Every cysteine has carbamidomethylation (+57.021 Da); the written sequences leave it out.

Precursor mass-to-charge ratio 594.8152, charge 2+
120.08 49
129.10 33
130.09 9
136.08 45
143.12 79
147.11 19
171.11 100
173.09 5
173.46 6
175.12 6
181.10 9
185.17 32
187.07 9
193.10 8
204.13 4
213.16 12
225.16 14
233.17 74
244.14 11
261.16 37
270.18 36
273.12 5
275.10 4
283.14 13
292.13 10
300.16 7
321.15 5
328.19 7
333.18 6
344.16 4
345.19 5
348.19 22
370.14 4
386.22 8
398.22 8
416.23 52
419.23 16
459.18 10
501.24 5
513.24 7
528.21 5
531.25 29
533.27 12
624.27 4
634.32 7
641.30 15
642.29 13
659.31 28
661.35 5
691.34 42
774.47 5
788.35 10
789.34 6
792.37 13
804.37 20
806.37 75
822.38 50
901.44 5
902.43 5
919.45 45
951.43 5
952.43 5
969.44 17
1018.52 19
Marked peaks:
mz,ion
129.10,y1-H2O
130.09,y1-NH3
143.12,a2
147.11,y1
171.11,b2
185.17,internal-VL-CO
213.16,internal-VL
261.16,y2
270.18,b3
273.12,internal-GTN
328.19,internal-VLD
344.16,internal-GTNA
348.19,y3
419.23,y4
533.27,y5
634.32,y6
691.34,y7
788.35,y8-H2O
789.34,y8-NH3
806.37,y8
901.44,y9-H2O
902.43,y9-NH3
919.45,y9
1018.52,y10
Peptide matches:
1) AVVLDGTNASNK (0.99)
Modifications: none | Elemental formula: C49H85N15O19 | Explained intensity: 51% | Bonds covered: 10 of 11 | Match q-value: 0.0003 | From protein: Outer membrane autotransporter barrel domain protein (HMPREF0397_0489, D5RBA4) | Taxon: Fusobacterium nucleatum | Precursor neutral mass: 1187.616 Da | Order taken from the database: A1-V2

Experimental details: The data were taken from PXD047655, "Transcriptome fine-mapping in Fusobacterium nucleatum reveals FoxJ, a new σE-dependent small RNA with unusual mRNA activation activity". Source organism: Fusobacterium nucleatum subsp. nucleatum ATCC 23726. Recorded for this sample: strain: ATCC 23726; material: cells; genome: NZ_CP028109.1. The proteins were cleaved with trypsin. Instrument and fragmentation method: Orbitrap Fusion, HCD.